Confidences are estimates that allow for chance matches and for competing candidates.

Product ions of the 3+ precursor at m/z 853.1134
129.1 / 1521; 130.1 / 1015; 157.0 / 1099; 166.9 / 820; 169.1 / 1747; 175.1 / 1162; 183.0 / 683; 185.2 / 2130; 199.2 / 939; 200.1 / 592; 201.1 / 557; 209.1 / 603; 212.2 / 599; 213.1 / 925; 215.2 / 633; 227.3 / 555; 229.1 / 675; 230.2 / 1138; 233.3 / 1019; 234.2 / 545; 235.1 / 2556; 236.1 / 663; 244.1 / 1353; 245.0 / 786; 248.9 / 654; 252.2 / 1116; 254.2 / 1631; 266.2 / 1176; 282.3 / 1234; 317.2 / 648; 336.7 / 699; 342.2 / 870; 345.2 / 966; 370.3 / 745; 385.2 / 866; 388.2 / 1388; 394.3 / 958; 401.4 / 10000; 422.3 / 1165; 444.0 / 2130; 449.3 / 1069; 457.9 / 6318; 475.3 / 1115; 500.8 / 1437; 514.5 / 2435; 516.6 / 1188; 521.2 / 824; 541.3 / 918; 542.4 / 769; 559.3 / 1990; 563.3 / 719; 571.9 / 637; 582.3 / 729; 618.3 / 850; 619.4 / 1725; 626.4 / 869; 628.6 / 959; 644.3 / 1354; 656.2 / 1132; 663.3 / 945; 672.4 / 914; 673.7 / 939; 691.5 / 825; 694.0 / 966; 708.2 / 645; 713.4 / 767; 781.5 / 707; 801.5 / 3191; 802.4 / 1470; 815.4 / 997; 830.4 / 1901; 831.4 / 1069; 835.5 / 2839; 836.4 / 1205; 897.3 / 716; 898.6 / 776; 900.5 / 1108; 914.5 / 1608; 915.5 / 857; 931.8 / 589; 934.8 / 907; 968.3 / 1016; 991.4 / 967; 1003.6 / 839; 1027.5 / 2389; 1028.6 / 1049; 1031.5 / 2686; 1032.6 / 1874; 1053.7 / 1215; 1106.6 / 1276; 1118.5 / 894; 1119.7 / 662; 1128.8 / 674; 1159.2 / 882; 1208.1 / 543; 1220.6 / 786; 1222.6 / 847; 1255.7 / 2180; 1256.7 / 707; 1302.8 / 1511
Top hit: NHGLHIEILIDPSSPVGSTDSAGIK [99%]
Elemental formula: C111H181N31O38 | Monoisotopic mass: 2556.3184 Da | Precursor error: -0.0 ppm | Share of listed intensity explained: 49% | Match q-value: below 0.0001 | Protein: Malate synthase G (glcB, I7FMS9) | Residues: 236-260 | Taxon: Mycolicibacterium smegmatis | Order not fixed by the main ion series: G3-L4, I10-D11, P12-S13, P15-V16, G17-S18, T19-D20, G23-K25
Peaks accounted for: 129.1: y(1)-H2O, 235.1: b(2)-NH3, 252.2: b(2), 317.2: y(3), 336.7: b(6)++, 370.3: y(4)-H2O, 388.2: y(4), 401.4: b(7)++, 422.3: b(4), 457.9: b(8)++, 475.3: y(5), 514.5: b(9)++, 541.3: b(5)-H2O, 559.3: b(5), 628.6: b(11)++, 672.4: b(6), 691.5: y(7), 801.5: b(7), 802.4: b(7) M+1, 815.4: y(24)+++, 835.5: y(9), 836.4: y(9) M+1, 914.5: b(8), 915.5: b(8) M+1, 1027.5: b(9), 1028.6: b(9) M+1, 1031.5: y(11), 1032.6: y(11) M+1, 1118.5: y(12), 1119.7: y(12) M+1, 1222.6: y(24)++, 1255.7: b(11), 1256.7: b(11) M+1, 1302.8: y(14)

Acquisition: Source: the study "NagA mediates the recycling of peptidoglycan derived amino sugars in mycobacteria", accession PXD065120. Sample: Mycolicibacterium smegmatis. Sample details: material: whole cells; medium: Middlebrook 7H9; time: mid-exponential phase (OD600 0.8); genotype: wild type. Cleavage enzyme: trypsin. Mass spectrometer: Orbitrap Fusion. Fragment masses are of low resolution, good to about 0.5 m/z.